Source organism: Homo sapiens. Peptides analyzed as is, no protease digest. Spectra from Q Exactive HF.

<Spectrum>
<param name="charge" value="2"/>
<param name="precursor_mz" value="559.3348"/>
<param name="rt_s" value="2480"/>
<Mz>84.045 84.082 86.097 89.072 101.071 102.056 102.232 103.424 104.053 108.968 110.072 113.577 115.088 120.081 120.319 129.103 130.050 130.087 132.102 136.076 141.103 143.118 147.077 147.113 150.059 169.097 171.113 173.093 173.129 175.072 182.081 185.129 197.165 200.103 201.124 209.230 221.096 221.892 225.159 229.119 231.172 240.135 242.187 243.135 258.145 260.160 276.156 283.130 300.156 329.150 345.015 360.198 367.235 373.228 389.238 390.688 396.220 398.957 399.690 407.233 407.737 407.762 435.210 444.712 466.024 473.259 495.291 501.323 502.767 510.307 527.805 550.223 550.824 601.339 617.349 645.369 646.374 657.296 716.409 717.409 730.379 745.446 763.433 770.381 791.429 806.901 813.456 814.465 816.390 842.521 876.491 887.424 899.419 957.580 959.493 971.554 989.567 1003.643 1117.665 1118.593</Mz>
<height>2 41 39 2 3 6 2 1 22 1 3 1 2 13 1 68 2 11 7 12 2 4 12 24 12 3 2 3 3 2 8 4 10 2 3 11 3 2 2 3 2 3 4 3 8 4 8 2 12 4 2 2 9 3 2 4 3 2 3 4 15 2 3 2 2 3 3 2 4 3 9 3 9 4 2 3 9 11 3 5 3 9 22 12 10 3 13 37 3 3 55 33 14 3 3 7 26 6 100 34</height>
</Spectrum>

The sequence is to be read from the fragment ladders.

Precursor m/z 559.3348, charge 2+, neutral mass 1116.655 Da.

From the C-terminus, the y series, with water plus one proton (19.018) as its origin:
y1 147.113: +128.095 = K
y2 276.156: +129.043 = E
y3 389.238: +113.082 = L/I
y5 617.349: +228.111 = tentatively D + L/I, or E + V, or M + P, order unknown
y6 745.446: +128.097 = K
y7 876.491: +131.045 = M
y8 989.567: +113.076 = L/I
Last y ion to whole peptide (MH+): 128.10 = K

The b series is read from the N-terminus and starts from a proton (1.007):
b2 242.187: +241.180 = tentatively K + L/I, order unknown
b3 373.228: +131.041 = M
b4 501.323: +128.095 = K
b? 842.521: +341.198 = a gap that this step does not resolve
b? 971.554: +129.033 = E
MH+ - H2O - last b ion: 128.10 = K

These steps get as far as KLMK{228.111}LEK, leaving the gaps open. Read L as L or I.

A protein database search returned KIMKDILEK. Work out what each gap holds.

The gap of 228.111 is DI, calculated 228.111.
Calculated mass 1116.658 Da; observed 1116.655 Da.

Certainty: 99%
Peak labels: 1117.665 [precursor], 129.103 [y1-H2O], 876.491 [y7], 84.082 [imm(K-NH3)], 86.097 [imm(L/I)], 989.567 [y8], 147.113 [y1], 104.053 [imm(M)], 130.087 [y1-NH3], 550.824 [precursor-NH3 2+], 745.446 [y6], 276.156 [y2], 258.145 [y2-H2O], 971.554 [b8], 102.056 [imm(E)], 242.187 [b2], 842.521 [b7], 373.228 [b3], 495.291 [y8 2+], 617.349 [y5], 389.238 [y3], 225.159 [b2-NH3], 501.323 [b4], 84.045 [imm(E-H2O)]